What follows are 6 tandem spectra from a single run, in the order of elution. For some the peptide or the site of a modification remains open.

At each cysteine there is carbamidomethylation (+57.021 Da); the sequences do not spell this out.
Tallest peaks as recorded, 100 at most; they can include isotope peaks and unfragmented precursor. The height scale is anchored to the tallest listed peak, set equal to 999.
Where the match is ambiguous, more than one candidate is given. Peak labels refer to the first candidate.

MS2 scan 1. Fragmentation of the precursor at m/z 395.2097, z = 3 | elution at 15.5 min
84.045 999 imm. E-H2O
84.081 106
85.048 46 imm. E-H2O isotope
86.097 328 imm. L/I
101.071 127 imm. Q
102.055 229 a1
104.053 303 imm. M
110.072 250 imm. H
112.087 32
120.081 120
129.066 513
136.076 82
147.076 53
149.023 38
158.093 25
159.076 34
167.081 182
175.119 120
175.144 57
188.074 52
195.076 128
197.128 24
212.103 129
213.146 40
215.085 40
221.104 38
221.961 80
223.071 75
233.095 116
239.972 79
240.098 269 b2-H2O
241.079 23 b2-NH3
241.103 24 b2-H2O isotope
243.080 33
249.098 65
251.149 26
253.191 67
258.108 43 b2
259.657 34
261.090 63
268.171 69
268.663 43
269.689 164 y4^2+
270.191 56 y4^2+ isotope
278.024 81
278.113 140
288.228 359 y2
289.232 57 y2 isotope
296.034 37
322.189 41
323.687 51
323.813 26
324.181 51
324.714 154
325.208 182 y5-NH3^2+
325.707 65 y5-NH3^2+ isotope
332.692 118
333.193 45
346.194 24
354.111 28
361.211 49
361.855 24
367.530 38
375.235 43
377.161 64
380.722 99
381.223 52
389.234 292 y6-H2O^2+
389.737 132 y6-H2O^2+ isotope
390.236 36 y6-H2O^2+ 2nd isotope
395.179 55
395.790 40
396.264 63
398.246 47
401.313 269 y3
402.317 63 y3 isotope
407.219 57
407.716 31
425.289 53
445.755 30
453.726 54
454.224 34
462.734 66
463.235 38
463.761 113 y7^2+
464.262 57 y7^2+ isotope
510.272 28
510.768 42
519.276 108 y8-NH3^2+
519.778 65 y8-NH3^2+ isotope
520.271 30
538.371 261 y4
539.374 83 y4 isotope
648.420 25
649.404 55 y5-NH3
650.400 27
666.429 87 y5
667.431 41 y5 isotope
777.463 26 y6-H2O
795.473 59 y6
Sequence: EQMEQHLK[+28.0313]L
Reliability: 90%
Other candidates: none in contention
Precursor mass error: +0.5 ppm | Taxon: Mus musculus

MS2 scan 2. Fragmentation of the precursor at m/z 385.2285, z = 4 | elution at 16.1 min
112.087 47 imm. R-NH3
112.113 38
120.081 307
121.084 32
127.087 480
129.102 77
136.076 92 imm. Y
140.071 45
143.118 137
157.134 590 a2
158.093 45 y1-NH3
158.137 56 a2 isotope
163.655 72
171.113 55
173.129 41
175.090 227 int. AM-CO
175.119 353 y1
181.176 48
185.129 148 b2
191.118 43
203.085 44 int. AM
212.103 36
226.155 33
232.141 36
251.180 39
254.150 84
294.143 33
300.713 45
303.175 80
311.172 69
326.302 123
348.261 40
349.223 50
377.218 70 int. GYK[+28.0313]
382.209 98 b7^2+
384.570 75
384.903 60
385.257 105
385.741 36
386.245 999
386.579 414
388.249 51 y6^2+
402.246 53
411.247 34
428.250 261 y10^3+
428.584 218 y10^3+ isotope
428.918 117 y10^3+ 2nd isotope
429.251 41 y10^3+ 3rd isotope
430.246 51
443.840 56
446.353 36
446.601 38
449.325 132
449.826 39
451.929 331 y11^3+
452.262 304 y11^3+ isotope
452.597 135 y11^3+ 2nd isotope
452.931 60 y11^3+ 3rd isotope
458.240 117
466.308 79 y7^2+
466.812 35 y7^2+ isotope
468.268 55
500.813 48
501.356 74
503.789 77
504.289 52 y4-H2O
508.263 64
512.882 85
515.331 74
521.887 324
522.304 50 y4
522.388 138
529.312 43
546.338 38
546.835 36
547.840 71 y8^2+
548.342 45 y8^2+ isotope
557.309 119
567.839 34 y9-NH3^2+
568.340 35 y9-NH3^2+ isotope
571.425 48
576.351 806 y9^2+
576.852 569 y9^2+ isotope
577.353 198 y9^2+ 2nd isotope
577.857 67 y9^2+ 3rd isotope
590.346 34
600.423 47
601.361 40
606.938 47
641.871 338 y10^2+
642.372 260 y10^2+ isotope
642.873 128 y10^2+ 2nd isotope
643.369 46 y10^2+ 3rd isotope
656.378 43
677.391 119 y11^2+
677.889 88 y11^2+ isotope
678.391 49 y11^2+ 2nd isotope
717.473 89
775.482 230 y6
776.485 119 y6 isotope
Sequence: ALAMGYK[+28.0313]PK[+28.0313]AYLR
Reliability: 90%
Other candidates: none in contention
Precursor mass error: -0.1 ppm | Taxon: Mus musculus

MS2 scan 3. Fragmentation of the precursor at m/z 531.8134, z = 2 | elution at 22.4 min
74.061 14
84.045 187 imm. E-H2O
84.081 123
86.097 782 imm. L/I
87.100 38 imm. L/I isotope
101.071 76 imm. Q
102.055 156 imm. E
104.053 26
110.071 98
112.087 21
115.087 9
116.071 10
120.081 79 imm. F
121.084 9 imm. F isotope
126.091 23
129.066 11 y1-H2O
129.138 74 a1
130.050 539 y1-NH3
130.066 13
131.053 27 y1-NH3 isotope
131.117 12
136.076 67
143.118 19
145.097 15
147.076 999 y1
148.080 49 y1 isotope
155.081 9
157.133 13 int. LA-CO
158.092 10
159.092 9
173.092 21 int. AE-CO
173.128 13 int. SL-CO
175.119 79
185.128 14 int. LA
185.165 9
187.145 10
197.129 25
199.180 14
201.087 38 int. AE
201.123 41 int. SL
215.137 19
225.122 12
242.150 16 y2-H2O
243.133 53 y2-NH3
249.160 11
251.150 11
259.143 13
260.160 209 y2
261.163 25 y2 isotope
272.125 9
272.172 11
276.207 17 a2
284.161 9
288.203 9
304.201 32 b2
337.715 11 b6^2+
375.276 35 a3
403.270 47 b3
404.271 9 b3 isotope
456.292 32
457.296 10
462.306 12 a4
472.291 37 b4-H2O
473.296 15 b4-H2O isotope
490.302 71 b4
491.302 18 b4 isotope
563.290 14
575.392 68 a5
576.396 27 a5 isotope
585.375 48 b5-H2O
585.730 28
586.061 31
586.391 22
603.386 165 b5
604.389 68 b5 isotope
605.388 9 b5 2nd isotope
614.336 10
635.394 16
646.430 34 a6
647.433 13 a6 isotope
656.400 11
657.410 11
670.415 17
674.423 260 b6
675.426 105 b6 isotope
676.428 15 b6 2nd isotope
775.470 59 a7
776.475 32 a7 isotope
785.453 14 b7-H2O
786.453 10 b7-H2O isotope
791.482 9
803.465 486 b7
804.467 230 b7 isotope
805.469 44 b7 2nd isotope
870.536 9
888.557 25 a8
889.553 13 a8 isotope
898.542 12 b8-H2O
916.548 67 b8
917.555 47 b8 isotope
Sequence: K[+28.0313]FVSLAELQ
Reliability: 85%
Other candidates: none in contention
Precursor mass error: +0.1 ppm | Taxon: Mus musculus

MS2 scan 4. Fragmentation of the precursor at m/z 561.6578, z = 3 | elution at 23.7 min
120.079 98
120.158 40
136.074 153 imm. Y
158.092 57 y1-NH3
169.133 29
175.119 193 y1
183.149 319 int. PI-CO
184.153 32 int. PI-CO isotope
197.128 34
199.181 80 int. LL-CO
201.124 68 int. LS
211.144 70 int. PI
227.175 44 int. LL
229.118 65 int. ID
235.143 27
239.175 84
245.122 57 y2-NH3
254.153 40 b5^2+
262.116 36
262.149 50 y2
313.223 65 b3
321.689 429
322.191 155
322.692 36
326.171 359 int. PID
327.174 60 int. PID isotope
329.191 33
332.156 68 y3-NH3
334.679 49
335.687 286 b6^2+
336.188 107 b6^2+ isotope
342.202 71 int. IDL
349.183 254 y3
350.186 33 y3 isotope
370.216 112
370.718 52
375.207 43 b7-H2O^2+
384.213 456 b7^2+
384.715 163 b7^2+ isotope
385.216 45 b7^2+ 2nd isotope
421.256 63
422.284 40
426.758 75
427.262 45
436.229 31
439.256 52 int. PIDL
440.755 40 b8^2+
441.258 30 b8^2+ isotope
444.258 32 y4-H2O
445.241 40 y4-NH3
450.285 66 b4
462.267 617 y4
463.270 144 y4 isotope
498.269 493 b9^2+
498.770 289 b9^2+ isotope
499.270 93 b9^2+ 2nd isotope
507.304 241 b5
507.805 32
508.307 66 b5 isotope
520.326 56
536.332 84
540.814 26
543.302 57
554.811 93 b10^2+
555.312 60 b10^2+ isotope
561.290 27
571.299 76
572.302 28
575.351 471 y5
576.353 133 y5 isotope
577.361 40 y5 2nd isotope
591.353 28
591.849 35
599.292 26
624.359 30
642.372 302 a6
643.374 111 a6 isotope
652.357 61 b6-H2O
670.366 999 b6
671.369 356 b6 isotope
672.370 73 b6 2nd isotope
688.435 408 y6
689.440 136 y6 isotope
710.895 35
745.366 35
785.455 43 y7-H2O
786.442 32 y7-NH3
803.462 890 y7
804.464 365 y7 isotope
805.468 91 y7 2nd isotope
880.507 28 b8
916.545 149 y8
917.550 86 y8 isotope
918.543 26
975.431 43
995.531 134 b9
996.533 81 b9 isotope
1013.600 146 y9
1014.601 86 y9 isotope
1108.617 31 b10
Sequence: VGK[+28.0313]HGYPIDLLLSSR
Reliability: 85%
Other candidates: none in contention
Precursor mass error: +0.0 ppm | Taxon: Mus musculus

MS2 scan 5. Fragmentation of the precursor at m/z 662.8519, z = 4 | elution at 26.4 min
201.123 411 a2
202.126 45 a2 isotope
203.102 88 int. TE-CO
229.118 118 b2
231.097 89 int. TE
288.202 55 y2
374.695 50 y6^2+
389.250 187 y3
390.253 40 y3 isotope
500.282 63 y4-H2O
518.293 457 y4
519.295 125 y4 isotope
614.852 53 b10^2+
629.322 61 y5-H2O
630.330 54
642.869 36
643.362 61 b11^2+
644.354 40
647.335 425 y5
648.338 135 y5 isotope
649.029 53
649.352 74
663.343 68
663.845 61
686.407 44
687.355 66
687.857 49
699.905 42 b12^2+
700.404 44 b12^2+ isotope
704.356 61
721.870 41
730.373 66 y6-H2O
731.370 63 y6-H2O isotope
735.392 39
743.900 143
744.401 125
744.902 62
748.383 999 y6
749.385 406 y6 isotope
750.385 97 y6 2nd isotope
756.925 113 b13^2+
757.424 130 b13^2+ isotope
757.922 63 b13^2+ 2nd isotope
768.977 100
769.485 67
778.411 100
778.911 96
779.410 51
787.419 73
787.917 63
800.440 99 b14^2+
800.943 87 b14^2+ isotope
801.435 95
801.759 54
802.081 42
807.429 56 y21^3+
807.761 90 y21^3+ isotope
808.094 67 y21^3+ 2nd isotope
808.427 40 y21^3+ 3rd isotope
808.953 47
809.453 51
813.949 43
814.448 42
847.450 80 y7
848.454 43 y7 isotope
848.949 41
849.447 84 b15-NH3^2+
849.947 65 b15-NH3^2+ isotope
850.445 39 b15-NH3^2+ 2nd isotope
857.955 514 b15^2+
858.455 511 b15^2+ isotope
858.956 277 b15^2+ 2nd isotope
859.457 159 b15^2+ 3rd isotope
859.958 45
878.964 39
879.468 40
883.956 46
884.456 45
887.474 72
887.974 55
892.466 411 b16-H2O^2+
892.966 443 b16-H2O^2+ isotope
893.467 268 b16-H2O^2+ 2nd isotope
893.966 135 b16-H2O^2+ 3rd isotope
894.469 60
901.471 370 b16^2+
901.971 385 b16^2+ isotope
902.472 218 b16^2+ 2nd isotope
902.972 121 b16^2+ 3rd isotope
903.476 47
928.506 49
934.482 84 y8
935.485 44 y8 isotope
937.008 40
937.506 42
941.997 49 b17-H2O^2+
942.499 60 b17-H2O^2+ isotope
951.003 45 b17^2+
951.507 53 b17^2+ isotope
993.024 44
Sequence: DILNMDK[+28.0313]TLK[+28.0313]GLNSDSVTEETLR
Reliability: 80%
Other candidates: none in contention

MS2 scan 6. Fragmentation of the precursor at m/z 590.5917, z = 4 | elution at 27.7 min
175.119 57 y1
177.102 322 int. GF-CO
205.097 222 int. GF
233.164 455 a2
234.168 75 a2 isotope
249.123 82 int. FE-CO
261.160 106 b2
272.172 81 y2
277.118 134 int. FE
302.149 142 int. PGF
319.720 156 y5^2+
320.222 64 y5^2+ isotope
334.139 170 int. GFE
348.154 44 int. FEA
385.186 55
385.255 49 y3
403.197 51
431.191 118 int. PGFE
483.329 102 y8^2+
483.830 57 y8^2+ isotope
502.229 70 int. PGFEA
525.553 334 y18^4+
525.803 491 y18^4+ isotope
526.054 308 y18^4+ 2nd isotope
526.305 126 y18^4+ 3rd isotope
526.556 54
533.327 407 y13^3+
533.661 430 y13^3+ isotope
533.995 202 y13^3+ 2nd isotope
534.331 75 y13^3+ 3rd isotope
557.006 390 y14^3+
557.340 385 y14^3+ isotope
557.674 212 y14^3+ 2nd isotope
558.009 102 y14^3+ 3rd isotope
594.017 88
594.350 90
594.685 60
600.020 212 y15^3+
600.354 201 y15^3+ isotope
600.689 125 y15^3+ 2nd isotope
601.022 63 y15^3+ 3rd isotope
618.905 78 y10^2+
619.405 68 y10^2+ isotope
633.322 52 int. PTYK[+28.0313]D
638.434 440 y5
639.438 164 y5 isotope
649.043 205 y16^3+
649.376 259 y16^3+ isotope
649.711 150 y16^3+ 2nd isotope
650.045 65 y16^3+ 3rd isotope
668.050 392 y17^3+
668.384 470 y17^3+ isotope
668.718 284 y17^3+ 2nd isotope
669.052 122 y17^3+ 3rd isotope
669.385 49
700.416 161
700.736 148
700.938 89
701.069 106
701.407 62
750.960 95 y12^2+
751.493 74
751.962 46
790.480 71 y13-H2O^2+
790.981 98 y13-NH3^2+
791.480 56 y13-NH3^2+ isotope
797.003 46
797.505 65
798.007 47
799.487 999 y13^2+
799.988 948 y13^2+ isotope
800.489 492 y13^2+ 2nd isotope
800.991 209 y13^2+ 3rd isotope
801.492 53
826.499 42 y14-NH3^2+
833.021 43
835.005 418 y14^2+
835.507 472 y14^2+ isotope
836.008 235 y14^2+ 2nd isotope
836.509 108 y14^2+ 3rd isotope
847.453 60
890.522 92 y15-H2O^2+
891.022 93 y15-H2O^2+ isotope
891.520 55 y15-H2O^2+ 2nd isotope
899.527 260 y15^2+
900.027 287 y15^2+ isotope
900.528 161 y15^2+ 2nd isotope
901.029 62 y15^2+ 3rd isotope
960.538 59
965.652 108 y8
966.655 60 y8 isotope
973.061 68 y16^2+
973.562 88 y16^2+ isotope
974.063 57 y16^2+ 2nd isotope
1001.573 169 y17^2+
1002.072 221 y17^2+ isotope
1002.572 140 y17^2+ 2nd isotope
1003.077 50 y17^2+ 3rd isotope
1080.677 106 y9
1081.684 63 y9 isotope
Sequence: FLPGFEAPTYK[+28.0313]DTLLPK[+28.0313]LPR
Reliability: 90%
Other candidates: none in contention
Precursor mass error: +1.1 ppm | Taxon: Mus musculus

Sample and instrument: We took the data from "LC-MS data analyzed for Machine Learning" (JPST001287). The sample was obtained from Mus musculus. Method study using machine learning to classify true peptide chromatographic peaks versus noise in LC-MS/MS data. Tryptic digests of a single mouse liver were analysed unlabelled for algorithm training and evaluation, and as a 1:1 mixture of light and heavy dimethyl-labelled peptides for a quantitative test. Experimental condition: strain: C57BL/6; material: liver; health: healthy adult male; extract: tryptic and Lys-C peptides; mix: light and heavy dimethyl-labelled liver digest 1:1. The proteins underwent trypsin digestion. Run on Q Exactive.